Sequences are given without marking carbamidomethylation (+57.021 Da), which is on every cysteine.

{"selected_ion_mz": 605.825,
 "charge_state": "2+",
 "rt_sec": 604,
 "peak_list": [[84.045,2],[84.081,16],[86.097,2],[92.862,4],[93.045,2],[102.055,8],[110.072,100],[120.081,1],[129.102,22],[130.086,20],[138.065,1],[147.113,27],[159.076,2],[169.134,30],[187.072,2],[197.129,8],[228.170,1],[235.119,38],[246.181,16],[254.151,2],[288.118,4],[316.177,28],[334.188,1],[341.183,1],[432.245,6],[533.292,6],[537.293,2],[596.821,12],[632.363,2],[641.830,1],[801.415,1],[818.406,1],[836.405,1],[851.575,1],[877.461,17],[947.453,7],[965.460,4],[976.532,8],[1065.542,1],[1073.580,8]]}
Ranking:
1. HPVGSTVSGE[Methyl]VK - toss-up
Ions assigned: 147.113 y1, 246.181 y2, 533.292 y5, 632.363 y6, 877.461 y9, 976.532 y10, 1073.580 y11, 537.293 y11(2+), 235.119 b2, 334.188 b3, 965.460 b10, 129.102 y1-H2O, 130.086 y1-NH3, 228.170 y2-H2O, 316.177 b3-H2O, 947.453 b10-H2O, 596.821 precursor-H2O(2+), 169.134 int. PV-CO, 197.129 int. PV, 254.151 int. PVG, 288.118 int. SGE[Methyl], 341.183 int. PVGS, 84.081 Imm-K-NH3, 110.072 Imm-H

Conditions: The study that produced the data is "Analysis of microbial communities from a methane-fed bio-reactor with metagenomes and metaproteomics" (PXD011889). Digestion: trypsin. For these measurements the instrument was Q Exactive Plus and fragmentation was done by HCD.